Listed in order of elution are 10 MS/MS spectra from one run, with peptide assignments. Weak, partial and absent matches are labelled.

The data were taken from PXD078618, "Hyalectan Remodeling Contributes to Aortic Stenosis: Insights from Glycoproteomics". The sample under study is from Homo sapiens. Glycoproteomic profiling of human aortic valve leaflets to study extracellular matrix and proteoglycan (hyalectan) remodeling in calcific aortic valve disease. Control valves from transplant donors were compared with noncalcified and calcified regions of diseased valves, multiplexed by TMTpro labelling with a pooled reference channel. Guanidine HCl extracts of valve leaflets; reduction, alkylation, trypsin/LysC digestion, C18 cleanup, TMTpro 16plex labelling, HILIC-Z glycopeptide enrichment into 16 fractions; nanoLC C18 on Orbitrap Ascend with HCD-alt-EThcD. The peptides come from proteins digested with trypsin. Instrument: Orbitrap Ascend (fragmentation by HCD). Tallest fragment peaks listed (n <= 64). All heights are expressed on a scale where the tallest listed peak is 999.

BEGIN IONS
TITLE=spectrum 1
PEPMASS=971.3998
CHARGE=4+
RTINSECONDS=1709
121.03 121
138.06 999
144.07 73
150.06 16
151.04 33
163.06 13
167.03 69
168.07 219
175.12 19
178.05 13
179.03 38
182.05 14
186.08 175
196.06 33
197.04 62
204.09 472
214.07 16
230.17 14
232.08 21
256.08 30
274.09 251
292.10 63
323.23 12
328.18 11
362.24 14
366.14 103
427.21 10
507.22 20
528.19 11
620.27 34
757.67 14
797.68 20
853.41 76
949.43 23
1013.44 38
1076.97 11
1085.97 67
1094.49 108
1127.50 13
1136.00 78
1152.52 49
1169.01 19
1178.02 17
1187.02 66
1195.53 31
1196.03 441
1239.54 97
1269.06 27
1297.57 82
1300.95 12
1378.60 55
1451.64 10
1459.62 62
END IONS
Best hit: (+304.21)-GPN(+1694.60)C(+57.02)SEPEC(+57.02)PGNC(+57.02)HLR, probability 90%
PTMs: a TMTpro tag on the N-terminus, an N-glycan of composition HexNAc3Hex4Fuc1NeuAc1 on N3, carbamidomethylation on C4, carbamidomethylation on C9 and carbamidomethylation on C13 | Mass error: +2.4 ppm | Residues the ladder does not order: P2-E6, P7-E8, P10-L15
Fragment annotation: 138.06 (HexNAc fragment) | 144.07 (HexNAc fragment) | 168.07 (HexNAc-2H2O) | 175.12 (y1) | 186.08 (HexNAc-H2O) | 204.09 (HexNAc) | 274.09 (NeuAc-H2O) | 292.10 (NeuAc) | 362.24 (b1) | 366.14 (HexHexNAc) | 427.21 (y7++) | 507.22 (y8++) | 528.19 (Hex2HexNAc) | 620.27 (y10++) | 797.68 (Y1+++) | 853.41 (y7) | 949.43 (b6) | 1013.44 (y8) | 1094.49 (Y0++) | 1196.03 (Y1++) | 1239.54 (y10) | 1269.06 (Y1+Fuc++) | 1297.57 (Y2++) | 1378.60 (Y3++) | 1459.62 (Y4++)

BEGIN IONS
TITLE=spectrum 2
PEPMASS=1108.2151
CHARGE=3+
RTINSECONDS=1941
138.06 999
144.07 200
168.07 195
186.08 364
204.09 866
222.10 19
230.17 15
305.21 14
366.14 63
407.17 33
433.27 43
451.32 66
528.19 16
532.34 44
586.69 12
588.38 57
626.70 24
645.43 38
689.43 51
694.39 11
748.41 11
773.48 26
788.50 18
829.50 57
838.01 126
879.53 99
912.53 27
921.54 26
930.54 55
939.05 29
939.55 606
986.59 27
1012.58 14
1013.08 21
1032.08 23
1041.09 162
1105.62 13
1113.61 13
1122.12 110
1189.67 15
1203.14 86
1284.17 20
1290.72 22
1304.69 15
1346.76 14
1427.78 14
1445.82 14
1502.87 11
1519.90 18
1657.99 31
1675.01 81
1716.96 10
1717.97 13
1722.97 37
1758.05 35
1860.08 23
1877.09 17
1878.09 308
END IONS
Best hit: (+304.21)-QVIQN(+1647.61)VTHK(+304.21), probability 90%
PTMs: a TMTpro tag on the N-terminus, an N-glycan of composition HexNAc5Hex3Fuc1 on N5 and a TMTpro tag on K9 | Mass error: +0.9 ppm | Residues the ladder does not order: none
Fragment annotation: 138.06 (HexNAc fragment) | 144.07 (HexNAc fragment) | 168.07 (HexNAc-2H2O) | 186.08 (HexNAc-H2O) | 204.09 (HexNAc) | 305.21 (whole tag) | 366.14 (HexHexNAc) | 433.27 (b1) | 451.32 (y1) | 528.19 (Hex2HexNAc) | 532.34 (b2) | 588.38 (y2) | 626.70 (Y1+++) | 645.43 (b3) | 689.43 (y3) | 694.39 (Y2+++) | 748.41 (Y3+++) | 773.48 (b4) | 788.50 (y4) | 838.01 (Y0++) | 939.55 (Y1++) | 986.59 (b6) | 1012.58 (y6-H2O) | 1041.09 (Y2++) | 1122.12 (Y3++) | 1203.14 (Y4++) | 1284.17 (Y5++) | 1675.01 (Y0) | 1878.09 (Y1)

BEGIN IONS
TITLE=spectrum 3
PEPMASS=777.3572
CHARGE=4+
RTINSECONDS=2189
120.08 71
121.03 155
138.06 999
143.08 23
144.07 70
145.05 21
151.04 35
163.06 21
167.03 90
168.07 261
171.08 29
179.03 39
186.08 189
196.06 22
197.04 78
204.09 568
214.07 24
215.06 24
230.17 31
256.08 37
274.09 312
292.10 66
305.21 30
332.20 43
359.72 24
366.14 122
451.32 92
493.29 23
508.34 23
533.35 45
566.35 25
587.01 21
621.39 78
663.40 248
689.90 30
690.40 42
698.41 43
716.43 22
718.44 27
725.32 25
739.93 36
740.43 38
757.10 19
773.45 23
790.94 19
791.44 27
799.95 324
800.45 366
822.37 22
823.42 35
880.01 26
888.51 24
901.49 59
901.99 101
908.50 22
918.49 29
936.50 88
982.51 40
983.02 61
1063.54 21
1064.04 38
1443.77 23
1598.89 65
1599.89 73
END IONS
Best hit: (+304.21)-N(+1710.60)NSIPDK(+304.21), probability 90%
PTMs: a TMTpro tag on the N-terminus, an N-glycan of composition HexNAc3Hex5NeuAc1 on N1 and a TMTpro tag on K7 | Mass error: +0.2 ppm | Residues the ladder does not order: N1-I4
Fragment annotation: 138.06 (HexNAc fragment) | 144.07 (HexNAc fragment) | 168.07 (HexNAc-2H2O) | 186.08 (HexNAc-H2O) | 204.09 (HexNAc) | 274.09 (NeuAc-H2O) | 292.10 (NeuAc) | 305.21 (whole tag) | 332.20 (y3++) | 366.14 (HexHexNAc) | 451.32 (y1) | 566.35 (y2) | 663.40 (y3) | 698.41 (Y0++) | 799.95 (Y1++) | 800.45 (Y1++ iso1) | 901.49 (Y2++) | 901.99 (Y2++ iso1) | 982.51 (Y3++) | 983.02 (Y3++ iso1) | 1063.54 (Y4++) | 1064.04 (Y4++ iso1) | 1598.89 (Y1) | 1599.89 (Y1 iso1)

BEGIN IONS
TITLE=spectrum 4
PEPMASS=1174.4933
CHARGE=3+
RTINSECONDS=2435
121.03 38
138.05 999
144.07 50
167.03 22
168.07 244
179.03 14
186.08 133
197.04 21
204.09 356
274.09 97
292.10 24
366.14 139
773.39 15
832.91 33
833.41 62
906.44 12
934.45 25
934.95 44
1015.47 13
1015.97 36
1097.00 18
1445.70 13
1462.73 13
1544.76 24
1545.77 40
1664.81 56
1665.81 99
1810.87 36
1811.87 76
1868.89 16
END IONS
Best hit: no peptide assigned

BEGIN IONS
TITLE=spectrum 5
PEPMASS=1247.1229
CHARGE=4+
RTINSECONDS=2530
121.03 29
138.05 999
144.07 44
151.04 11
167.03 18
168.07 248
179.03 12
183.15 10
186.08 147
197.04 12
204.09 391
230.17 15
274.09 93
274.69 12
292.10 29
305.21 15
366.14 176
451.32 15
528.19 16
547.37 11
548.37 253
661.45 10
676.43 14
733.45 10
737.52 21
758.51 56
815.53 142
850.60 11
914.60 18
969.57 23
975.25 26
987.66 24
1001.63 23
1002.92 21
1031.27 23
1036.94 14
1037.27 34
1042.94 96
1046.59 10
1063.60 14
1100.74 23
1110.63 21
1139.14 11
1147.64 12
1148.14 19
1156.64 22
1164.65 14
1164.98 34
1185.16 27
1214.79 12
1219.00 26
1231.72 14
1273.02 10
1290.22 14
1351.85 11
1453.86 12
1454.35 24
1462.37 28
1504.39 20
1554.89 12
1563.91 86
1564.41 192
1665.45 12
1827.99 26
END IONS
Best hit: (+304.21)-K(+304.21)LHINHNNLTESVGPLPK(+304.21) with an N-glycan of about 2061 Da, composition not settled, taking the precursor as the M+1 isotope peak, probability 90%
Fragment annotation: 138.05 (HexNAc fragment) | 144.07 (HexNAc fragment) | 168.07 (HexNAc-2H2O) | 186.08 (HexNAc-H2O) | 204.09 (HexNAc) | 274.69 (y2++) | 305.21 (whole tag) | 366.14 (HexHexNAc) | 451.32 (y1) | 528.19 (Hex2HexNAc) | 548.37 (y2) | 661.45 (y3) | 676.43 (b6++) | 733.45 (b7++) | 737.52 (b1) | 758.51 (y4) | 815.53 (y5) | 850.60 (b2) | 914.60 (y6) | 975.25 (Y0+++) | 987.66 (b3) | 1001.63 (y7) | 1042.94 (Y1+++) | 1046.59 (b13-NH3++) | 1100.74 (b4) | 1110.63 (Y2+++) | 1164.65 (Y3+++) | 1164.98 (Y3+++ iso1) | 1214.79 (b5) | 1231.72 (y9) | 1351.85 (b6) | 1462.37 (Y0++) | 1554.89 (y12-H2O) | 1563.91 (Y1++) | 1564.41 (Y1++ iso1) | 1665.45 (Y2++)

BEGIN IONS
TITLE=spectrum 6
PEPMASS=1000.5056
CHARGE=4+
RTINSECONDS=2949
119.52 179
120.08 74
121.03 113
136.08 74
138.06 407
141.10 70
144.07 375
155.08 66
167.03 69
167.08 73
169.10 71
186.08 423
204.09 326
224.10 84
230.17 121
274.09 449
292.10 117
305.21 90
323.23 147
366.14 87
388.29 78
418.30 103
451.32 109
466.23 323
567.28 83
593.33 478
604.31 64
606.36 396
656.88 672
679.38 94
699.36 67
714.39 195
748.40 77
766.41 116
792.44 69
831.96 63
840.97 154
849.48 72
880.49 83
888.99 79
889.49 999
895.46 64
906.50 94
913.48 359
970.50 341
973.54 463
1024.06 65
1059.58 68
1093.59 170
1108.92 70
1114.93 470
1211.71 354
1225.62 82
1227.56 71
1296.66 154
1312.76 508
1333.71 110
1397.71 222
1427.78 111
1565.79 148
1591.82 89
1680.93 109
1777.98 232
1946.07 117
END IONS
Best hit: (+304.21)-IM(+15.99)NSFGPSAATPAPPGVDTPPPSRPEK(+304.21) + O-linked sugar of composition HexNAc1Hex1NeuAc1 (+656.228 Da) (site open), probability 90%
Fragment annotation: 120.08 (Imm-F) | 138.06 (HexNAc fragment) | 141.10 (internal PA-CO) | 144.07 (HexNAc fragment) | 155.08 (internal GP) | 169.10 (internal PA) | 186.08 (HexNAc-H2O) | 204.09 (HexNAc) | 274.09 (NeuAc-H2O) | 292.10 (NeuAc) | 305.21 (whole tag) | 366.14 (HexHexNAc) | 418.30 (b1) | 451.32 (y1) | 466.23 (internal PPGVD) | 567.28 (internal PPGVDT) | 593.33 (y14+++) | 606.36 (y8++) | 656.88 (y9++) | 679.38 (b3) | 714.39 (y10++) | 748.40 (b4-H2O) | 766.41 (b4) | 792.44 (y12++) | 831.96 (y13-H2O++) | 840.97 (y13++) | 849.48 (b5-CH4SO) | 880.49 (y14-H2O++) | 889.49 (y14++) | 895.46 (b5-H2O) | 906.50 (b6-CH4SO) | 913.48 (b5) | 970.50 (b6) | 973.54 (y16++) | 1024.06 (y17++) | 1059.58 (y18++) | 1114.93 (Y0+++) | 1211.71 (y8) | 1225.62 (b9) | 1296.66 (b10) | 1312.76 (y9) | 1333.71 (b11-CH4SO) | 1397.71 (b11) | 1427.78 (y10) | 1565.79 (b13) | 1680.93 (y13) | 1777.98 (y14) | 1946.07 (y16)

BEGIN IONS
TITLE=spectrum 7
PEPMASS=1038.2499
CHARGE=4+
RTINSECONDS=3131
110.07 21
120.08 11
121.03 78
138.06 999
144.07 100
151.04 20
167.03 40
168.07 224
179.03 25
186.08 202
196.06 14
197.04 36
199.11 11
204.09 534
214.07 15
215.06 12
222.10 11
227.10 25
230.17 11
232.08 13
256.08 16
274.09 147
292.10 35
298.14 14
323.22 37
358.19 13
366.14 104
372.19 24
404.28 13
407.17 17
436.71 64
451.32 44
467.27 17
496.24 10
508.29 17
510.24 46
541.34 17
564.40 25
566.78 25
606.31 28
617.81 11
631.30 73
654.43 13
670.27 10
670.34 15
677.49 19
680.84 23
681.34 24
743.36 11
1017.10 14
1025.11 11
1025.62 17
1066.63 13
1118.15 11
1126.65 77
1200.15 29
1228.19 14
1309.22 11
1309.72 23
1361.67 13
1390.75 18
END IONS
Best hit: (+304.21)-VHINTTSDSILLK(+304.21), glycosylated (about 2101 Da of glycan, composition uncertain), probability 90%
Fragment annotation: 110.07 (Imm-H) | 138.06 (HexNAc fragment) | 144.07 (HexNAc fragment) | 168.07 (HexNAc-2H2O) | 186.08 (HexNAc-H2O) | 204.09 (HexNAc) | 274.09 (NeuAc-H2O) | 292.10 (NeuAc) | 366.14 (HexHexNAc) | 404.28 (b1) | 451.32 (y1) | 541.34 (b2) | 564.40 (y2) | 654.43 (b3) | 677.49 (y3) | 1025.11 (Y0++) | 1025.62 (Y0++ iso1) | 1126.65 (Y1++) | 1228.19 (Y2++) | 1309.22 (Y3++) | 1309.72 (Y3++ iso1)

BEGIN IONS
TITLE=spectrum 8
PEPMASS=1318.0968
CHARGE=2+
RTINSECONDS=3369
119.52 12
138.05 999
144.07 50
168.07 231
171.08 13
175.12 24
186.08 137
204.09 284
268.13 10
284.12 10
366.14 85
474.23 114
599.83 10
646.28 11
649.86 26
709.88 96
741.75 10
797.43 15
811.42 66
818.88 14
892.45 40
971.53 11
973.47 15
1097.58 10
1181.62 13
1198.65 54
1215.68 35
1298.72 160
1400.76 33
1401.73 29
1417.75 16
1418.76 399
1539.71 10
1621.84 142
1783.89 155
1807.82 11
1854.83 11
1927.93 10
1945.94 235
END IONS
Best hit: (+304.21)-N(+1419.50)GSLFAFR, probability 90%
PTMs: a TMTpro tag on the N-terminus and an N-glycan of composition HexNAc3Hex5 on N1 | Mass error: +1.4 ppm | Residues the ladder does not order: G2-F7
Fragment annotation: 138.05 (HexNAc fragment) | 144.07 (HexNAc fragment) | 168.07 (HexNAc-2H2O) | 175.12 (y1) | 186.08 (HexNAc-H2O) | 204.09 (HexNAc) | 366.14 (HexHexNAc) | 709.88 (Y1++) | 797.43 (y7) | 811.42 (Y2++) | 892.45 (Y3++) | 973.47 (Y4++) | 1215.68 (Y0) | 1418.76 (Y1) | 1621.84 (Y2) | 1783.89 (Y3) | 1945.94 (Y4)

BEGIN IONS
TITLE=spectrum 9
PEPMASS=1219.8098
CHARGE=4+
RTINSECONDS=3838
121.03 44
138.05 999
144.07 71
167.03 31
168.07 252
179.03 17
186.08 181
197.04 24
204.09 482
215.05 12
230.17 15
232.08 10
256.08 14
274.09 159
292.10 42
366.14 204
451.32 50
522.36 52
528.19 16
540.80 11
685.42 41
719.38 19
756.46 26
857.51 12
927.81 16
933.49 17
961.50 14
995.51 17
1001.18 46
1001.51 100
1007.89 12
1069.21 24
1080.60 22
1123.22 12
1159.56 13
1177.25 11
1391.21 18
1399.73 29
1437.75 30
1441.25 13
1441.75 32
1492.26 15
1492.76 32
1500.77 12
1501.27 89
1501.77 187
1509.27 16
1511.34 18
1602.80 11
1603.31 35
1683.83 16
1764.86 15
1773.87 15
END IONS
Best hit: (+304.21)-YELRVDLEDFEN(+2075.73)NTAYAK(+304.21) isolated at M+2, probability 90%
PTMs: a TMTpro tag on the N-terminus, an N-glycan of composition HexNAc4Hex6NeuAc1 on N12 and a TMTpro tag on K18 | Residues the ladder does not order: Y1-D6, L7-D9, F10-N13
Fragment annotation: 138.05 (HexNAc fragment) | 144.07 (HexNAc fragment) | 168.07 (HexNAc-2H2O) | 186.08 (HexNAc-H2O) | 204.09 (HexNAc) | 274.09 (NeuAc-H2O) | 292.10 (NeuAc) | 366.14 (HexHexNAc) | 451.32 (y1) | 522.36 (y2) | 528.19 (Hex2HexNAc) | 540.80 (b6++) | 685.42 (y3) | 719.38 (b9++) | 756.46 (y4) | 857.51 (y5) | 933.49 (Y0+++) | 1001.18 (Y1+++) | 1001.51 (Y1+++ iso1) | 1080.60 (b6) | 1399.73 (Y0++) | 1437.75 (b9) | 1501.27 (Y1++) | 1501.77 (Y1++ iso1) | 1602.80 (Y2++) | 1603.31 (Y2++ iso1) | 1683.83 (Y3++) | 1764.86 (Y4++)

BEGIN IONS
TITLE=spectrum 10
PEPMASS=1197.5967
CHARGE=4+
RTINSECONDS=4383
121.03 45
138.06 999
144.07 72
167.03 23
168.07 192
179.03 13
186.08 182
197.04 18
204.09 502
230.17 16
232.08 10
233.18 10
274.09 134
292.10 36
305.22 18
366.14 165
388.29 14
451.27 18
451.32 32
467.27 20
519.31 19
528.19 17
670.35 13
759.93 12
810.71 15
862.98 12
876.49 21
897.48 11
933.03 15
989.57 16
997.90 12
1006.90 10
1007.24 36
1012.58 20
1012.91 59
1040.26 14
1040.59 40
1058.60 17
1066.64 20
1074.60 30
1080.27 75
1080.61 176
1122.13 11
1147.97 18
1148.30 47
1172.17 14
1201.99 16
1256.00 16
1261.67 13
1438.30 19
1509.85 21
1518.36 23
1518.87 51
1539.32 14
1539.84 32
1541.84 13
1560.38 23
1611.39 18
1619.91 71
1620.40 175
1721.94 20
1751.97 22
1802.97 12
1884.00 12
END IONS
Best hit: (+304.21)-VDK(+304.21)DLQSLEDILHQVEN(+1751.62)K(+304.21), probability 90%
PTMs: a TMTpro tag on the N-terminus, a TMTpro tag on K3, an N-glycan of composition HexNAc4Hex4NeuAc1 on N17 and a TMTpro tag on K18 | Mass error: +4.5 ppm | Residues the ladder does not order: V1-D2, K3-D4, L5-E9, H13-Q14, V15-N17
Fragment annotation: 138.06 (HexNAc fragment) | 144.07 (HexNAc fragment) | 168.07 (HexNAc-2H2O) | 186.08 (HexNAc-H2O) | 204.09 (HexNAc) | 274.09 (NeuAc-H2O) | 292.10 (NeuAc) | 305.22 (whole tag) | 366.14 (HexHexNAc) | 451.32 (y1) | 467.27 (y9+++) | 519.31 (b2) | 528.19 (Hex2HexNAc) | 876.49 (b10++) | 933.03 (b11++) | 989.57 (b12++) | 1012.58 (Y0+++) | 1012.91 (Y0+++ iso1) | 1040.59 (y6-H2O) | 1058.60 (y6) | 1066.64 (b4) | 1080.27 (Y1+++) | 1080.61 (Y1+++ iso1) | 1122.13 (b14++) | 1147.97 (Y2+++) | 1148.30 (Y2+++ iso1) | 1201.99 (Y3+++) | 1256.00 (Y4+++) | 1518.36 (Y0++) | 1518.87 (Y0++ iso1) | 1619.91 (b9-NH3) | 1751.97 (b10)